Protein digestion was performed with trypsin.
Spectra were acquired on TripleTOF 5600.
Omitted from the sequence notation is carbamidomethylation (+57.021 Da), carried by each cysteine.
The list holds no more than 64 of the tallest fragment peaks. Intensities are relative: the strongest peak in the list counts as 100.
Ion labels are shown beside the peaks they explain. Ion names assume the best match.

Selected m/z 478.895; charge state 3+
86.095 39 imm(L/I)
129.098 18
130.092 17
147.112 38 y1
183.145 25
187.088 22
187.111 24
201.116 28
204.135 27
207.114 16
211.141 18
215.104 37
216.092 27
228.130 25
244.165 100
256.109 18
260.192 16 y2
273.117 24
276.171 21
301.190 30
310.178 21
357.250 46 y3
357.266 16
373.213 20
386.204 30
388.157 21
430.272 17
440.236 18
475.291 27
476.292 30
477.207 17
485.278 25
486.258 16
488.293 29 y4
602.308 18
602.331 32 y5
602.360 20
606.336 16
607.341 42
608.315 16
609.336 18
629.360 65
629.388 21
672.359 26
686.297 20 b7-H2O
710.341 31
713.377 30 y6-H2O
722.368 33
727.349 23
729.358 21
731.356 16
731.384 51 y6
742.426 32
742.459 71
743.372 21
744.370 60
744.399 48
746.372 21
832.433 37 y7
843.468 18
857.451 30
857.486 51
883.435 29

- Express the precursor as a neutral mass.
  Mass (neutral) 1433.663 Da, computed as (m/z − 1.00728) × 3.

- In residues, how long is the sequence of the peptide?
  Residue count: 13.

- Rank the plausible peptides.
  AGLNCSTENMPIK
Confidence: almost certain, 99%

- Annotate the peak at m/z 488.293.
  m/z 488.293 represents y4, namely the last 4 residues (MPIK), charge 1+.